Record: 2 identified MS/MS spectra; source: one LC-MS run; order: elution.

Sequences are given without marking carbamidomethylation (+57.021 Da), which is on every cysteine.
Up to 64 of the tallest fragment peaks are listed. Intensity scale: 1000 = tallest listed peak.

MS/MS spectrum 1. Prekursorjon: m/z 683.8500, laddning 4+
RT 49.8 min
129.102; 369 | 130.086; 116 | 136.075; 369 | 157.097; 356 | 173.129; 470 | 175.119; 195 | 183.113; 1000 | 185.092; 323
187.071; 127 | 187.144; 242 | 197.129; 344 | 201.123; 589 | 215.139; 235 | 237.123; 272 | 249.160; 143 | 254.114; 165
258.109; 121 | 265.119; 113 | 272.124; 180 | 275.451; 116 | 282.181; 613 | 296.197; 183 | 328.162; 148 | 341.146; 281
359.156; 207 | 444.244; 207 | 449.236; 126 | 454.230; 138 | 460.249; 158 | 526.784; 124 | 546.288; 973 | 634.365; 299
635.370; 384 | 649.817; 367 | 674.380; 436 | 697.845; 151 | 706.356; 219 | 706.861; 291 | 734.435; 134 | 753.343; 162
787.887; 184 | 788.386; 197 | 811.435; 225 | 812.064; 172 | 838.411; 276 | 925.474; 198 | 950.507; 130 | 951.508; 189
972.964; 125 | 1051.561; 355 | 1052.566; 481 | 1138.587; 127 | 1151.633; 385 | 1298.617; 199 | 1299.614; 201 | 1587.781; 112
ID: VTVPSSSLGTQTYICNVNHKPSNTK - good, 90%
Monoisotopic mass: 2731.3599 Da
Share of listed intensity explained: 66%
Bond coverage: 11 of 24
Observed mass: 2731.371 Da
Labelled peaks:
183.11	b2-H2O
546.29	y5
282.18	b3-H2O
201.12	b2
173.13	a2
674.38	y6
136.08	Y immonium
129.10	y1-H2O
649.82	y11++
157.10	internal-PS-CO
197.13	internal-VP
185.09	internal-PS
706.86	y12++ iso1
838.41	y14++
237.12	internal-TY-CO
811.44	y7
706.36	y12++
359.16	internal-PSSS
1299.61	y11 iso1
1298.62	y11
925.47	y8
788.39	y13++ iso1
787.89	y13++
272.12	internal-PSS
254.11	internal-PSS-H2O
697.85	y12-NH3++
328.16	internal-NVN
1138.59	y10
449.24	y4
972.96	y17-NH3++
130.09	y1-NH3
265.12	internal-TY

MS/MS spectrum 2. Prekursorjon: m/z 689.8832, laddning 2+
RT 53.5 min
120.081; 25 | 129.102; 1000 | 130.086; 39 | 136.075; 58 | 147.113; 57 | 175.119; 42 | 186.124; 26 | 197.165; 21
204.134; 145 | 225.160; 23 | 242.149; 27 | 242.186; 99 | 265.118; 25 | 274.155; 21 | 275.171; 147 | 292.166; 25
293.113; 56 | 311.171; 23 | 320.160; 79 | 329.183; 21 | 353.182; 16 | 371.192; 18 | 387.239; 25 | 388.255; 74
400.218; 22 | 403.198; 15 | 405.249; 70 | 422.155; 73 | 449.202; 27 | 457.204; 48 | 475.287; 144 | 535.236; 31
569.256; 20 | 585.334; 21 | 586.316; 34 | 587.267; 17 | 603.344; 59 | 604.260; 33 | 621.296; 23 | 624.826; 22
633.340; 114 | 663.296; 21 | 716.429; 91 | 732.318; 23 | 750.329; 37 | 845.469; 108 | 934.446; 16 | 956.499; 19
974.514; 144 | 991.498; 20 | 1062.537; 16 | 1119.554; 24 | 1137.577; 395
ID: IKYEELQSLAGK - firm, 99%
Monoisotopic mass: 1377.7504 Da
Share of listed intensity explained: 86%
Bond coverage: 11 of 11
Source protein: Keratin, type II cytoskeletal 8 (KRT8, P05787)
Species: Homo sapiens
Observed mass: 1377.752 Da
Labelled peaks:
129.10	y1-H2O
1137.58	y10
275.17	y3
204.13	y2
974.51	y9
475.29	y5
633.34	y11++
845.47	y8
242.19	b2
716.43	y7
388.26	y4
422.16	internal-YEE
405.25	b3
603.34	y6
136.08	Y immonium
147.11	y1
293.11	internal-YE
130.09	y1-NH3
586.32	y6-NH3
535.24	internal-YEEL
242.15	internal-LQ
186.12	y2-H2O
265.12	internal-YE-CO
292.17	internal-KY
387.24	b3-H2O
225.16	b2-NH3
311.17	internal-LQS-H2O
624.83	y11-NH3++
400.22	internal-QSLA
329.18	internal-LQS
585.33	y6-H2O
956.50	y9-H2O
371.19	internal-ELQ
353.18	internal-ELQ-H2O

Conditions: organism=Homo sapiens. Experimental condition: clinical group: histologically normal; time: adult; material: gallbladder; extract: basic reversed-phase peptide fractionation; method: basic reversed-phase fractionation, LTQ Orbitrap Elite; fraction: 13. The peptide ions were fragmented by HCD.